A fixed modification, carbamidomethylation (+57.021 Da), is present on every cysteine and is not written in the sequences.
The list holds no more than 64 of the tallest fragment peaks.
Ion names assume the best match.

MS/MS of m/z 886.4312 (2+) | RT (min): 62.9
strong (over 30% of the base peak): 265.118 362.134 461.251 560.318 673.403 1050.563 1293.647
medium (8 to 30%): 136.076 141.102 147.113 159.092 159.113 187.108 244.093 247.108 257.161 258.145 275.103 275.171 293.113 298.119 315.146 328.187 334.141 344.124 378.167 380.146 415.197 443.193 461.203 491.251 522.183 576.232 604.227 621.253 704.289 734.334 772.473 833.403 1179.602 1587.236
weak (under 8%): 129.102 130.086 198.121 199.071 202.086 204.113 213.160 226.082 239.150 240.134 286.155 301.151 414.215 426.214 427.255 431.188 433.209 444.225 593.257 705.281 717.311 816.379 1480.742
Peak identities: 147.11 = y1+, 275.17 = y2+, 461.25 = y3+, 560.32 = y4+, 673.40 = y5+, 772.47 = y6+, 1050.56 = y8+, 1179.60 = y9+, 1293.65 = y10+, 293.11 = b2+, 380.15 = b3+, 593.26 = b5+, 129.10 = y1-H2O+, 130.09 = y1-NH3+, 257.16 = y2-H2O+, 258.15 = y2-NH3+, 444.23 = y3-NH3+, 275.10 = b2-H2O+, 362.13 = b3-H2O+, 461.20 = b4-H2O+, 576.23 = b5-NH3+, 704.29 = b6-H2O+, 265.12 = a2+, 159.11 = int. SV-CO, 187.11 = int. SV, 213.16 = int. VL, 226.08 = int. NE-H2O, 244.09 = int. NE, 286.16 = int. VW, 301.15 = int. SVN, 315.15 = int. WQ, 328.19 = int. DVL, 378.17 = int. YDV, 414.22 = int. VWQ, 427.26 = int. DVLV, 491.25 = int. YDVL, 522.18 = int. NEYD, 136.08 = immonium Y, 159.09 = immonium W
Best hit: EYSVNEYDVLVWQK [0.99]
Mods: none
Formula: C82H118N18O26
Precursor mass error: +0.8 ppm
Share of listed intensity explained: 76%
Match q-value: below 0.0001
From protein: DUF3421 domain-containing protein (A0A3Q0KSA4)
Neutral mass: 1770.848 Da
Stretches of unproven order: E1-Y2, Y7-D8

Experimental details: The biological material was derived from Schistosoma mansoni. Conditions of this sample: material: esophageal fragment; time: adult, 45 days after mouse infection. Digestion enzyme: trypsin.